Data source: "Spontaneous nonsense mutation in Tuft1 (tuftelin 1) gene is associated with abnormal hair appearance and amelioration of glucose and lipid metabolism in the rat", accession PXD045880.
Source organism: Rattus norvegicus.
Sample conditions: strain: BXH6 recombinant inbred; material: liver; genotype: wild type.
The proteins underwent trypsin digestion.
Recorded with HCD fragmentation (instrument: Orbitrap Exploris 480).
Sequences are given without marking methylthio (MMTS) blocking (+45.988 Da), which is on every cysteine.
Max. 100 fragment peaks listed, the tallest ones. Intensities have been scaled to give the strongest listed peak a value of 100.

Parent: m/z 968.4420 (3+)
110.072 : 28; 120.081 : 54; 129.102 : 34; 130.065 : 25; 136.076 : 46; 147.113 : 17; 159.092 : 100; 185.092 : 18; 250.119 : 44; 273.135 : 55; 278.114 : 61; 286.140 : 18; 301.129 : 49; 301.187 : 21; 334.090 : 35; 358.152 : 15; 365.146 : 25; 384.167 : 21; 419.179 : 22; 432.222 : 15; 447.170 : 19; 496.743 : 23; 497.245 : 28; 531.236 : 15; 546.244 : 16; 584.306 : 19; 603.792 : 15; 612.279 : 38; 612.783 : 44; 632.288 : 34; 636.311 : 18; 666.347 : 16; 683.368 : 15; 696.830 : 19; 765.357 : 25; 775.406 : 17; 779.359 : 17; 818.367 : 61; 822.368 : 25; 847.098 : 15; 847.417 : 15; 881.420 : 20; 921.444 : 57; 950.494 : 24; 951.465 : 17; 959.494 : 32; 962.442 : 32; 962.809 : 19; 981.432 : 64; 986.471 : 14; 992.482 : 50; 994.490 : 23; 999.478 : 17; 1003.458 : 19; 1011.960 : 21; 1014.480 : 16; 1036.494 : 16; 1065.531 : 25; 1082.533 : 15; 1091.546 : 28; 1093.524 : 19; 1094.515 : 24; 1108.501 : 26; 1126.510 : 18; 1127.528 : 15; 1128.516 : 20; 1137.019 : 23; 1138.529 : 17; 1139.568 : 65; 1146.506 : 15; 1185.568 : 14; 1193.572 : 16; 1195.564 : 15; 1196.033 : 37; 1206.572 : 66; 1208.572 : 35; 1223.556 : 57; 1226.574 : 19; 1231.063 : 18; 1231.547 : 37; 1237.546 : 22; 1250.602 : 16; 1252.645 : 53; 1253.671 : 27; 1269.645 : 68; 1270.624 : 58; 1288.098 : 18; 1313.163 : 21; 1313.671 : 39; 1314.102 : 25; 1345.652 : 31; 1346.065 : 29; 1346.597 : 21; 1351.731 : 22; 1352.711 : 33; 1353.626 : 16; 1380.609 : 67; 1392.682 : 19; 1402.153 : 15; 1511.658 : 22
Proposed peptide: DGIHNVEGVAVDWMGDNLYWTDDGPK
Reliability: 0.99
PTMs: none; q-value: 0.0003; Organism: Rattus norvegicus; Observed mass: 2902.304 Da; Order taken from the database: D1-I3, H4-V6, G15-D16, G24-P25
Labelled peaks:
- 147.113: y1
- 301.187: y3
- 531.236: y5
- 632.288: y6
- 818.367: y7
- 981.432: y8
- 1094.515: y9
- 1208.572: y10
- 1380.609: y12
- 1511.658: y13
- 286.140: b3
- 636.311: b6
- 765.357: b7
- 822.368: b8
- 921.444: b9
- 992.482: b10
- 496.743: b10^2
- 1091.546: b11
- 1206.572: b12
- 603.792: b12^2
- 696.830: b13^2
- 129.102: y1-18
- 962.442: p-18^3
- 110.072: H immonium
- 136.076: Y immonium
- 159.092: W immonium
- 497.245: b10^2 iso1